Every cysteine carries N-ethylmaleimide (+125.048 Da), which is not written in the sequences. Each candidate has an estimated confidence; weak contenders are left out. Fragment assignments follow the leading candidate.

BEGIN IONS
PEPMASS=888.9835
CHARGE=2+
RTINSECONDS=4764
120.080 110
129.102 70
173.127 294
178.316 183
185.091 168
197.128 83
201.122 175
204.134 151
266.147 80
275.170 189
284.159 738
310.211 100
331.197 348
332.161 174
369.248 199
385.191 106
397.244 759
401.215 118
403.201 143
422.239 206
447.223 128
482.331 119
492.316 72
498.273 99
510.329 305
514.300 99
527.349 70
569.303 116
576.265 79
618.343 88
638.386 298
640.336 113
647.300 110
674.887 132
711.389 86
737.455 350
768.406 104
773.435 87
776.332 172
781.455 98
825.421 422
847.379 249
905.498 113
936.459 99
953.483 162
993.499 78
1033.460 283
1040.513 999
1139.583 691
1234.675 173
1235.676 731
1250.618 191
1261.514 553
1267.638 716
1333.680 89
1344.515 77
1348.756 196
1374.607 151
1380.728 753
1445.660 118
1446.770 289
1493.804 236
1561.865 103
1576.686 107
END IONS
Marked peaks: 204.134: y2; 275.170: y3; 422.239: y4; 569.303: y5; 640.336: y6; 711.389: y7; 768.406: y8; 825.421: y9; 953.483: y10; 1040.513: y11; 1139.583: y12; 1267.638: y13; 1380.728: y14; 1493.804: y15; 185.091: b2; 284.159: b3; 397.244: b4; 510.329: b5; 638.386: b6; 737.455: b7; 129.102: y1-H2O; 936.459: y10-NH3; 1250.618: y13-NH3; 266.147: b3-H2O; 492.316: b5-H2O; 369.248: a4; 482.331: a5; 197.128: int PV; 310.211: int PVI; 120.080: imm. F
Best candidate: SPVIIQVSQGGAAFFAGK (very high, 99%)
Modified residues: none; Monoisotopic mass: 1775.9570 Da; Precursor error: -2.6 ppm; Intensity explained: 59%; Observed mass: 1775.952 Da
Likely co-fragmented peptide: SIMALCWAEAENGEK, charge 2, m/z 888.90; its peaks: 201.122: b2; 332.161: b3; 403.201: b4; 576.265: y5; 647.300: y6; 847.379: y8; 1033.460: y9; 1261.514: y10

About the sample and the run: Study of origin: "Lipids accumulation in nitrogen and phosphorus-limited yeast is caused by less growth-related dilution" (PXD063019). Species listed for the study: Yarrowia lipolytica and Rhodotorula toruloides. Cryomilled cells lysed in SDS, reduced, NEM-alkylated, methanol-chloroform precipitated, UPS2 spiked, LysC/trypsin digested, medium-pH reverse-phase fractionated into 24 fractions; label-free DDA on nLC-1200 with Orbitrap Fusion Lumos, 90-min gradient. Recorded for this sample: strain: IFO0880; material: cells; method: label-free data-dependent acquisition, Orbitrap Fusion Lumos. Enzyme: trypsin. The experiment used HCD for fragmentation.